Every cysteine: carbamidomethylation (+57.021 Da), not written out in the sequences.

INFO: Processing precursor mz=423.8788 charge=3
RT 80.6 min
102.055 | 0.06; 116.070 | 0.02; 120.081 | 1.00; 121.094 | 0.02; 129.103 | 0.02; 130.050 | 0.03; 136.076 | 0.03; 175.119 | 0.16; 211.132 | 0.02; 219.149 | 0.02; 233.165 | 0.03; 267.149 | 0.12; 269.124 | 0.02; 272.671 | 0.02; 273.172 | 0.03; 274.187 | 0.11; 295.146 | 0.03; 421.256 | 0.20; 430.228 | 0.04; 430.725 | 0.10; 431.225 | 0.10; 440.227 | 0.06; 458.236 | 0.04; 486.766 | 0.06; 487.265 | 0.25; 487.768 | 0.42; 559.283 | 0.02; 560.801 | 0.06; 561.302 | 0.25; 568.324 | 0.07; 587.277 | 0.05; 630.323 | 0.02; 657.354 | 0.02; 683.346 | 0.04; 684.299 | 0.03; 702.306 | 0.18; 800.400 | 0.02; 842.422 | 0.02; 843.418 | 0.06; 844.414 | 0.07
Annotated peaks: 120.081 = immonium F | 421.256 = y3 | 702.306 = b6 | 175.119 = y1 | 267.149 = internal FF-CO | 274.187 = y2 | 568.324 = y4 | 102.055 = a1 | 440.227 = b4-H2O | 587.277 = b5 | 683.346 = y5 | 458.236 = b4 | 295.146 = internal FF | 684.299 = b6-H2O | 559.283 = a5 | 211.132 = y3(2+) | 269.124 = b2-NH3
Potential peptides: {"ERATEDFFVR": 0.99}
Chemical formula: C56H84N16O18
Theoretical neutral mass: 1268.6149 Da
Precursor error: -0.3 ppm
From protein: F(1)-ATPase inhibitor IF(1), mitochondrial (INH1, P01097)
Protein positions: 43-52
Measured neutral mass: 1268.615 Da
Order taken from the database: E1-T4

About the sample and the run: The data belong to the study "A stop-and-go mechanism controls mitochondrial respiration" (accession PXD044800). Species sampled: Saccharomyces cerevisiae. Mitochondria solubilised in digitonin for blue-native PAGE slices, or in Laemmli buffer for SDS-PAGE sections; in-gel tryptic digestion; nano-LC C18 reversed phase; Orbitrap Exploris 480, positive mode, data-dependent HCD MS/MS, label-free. Recorded for this sample: material: mitochondria. Proteolysis: trypsin. The data come from Orbitrap Exploris 480.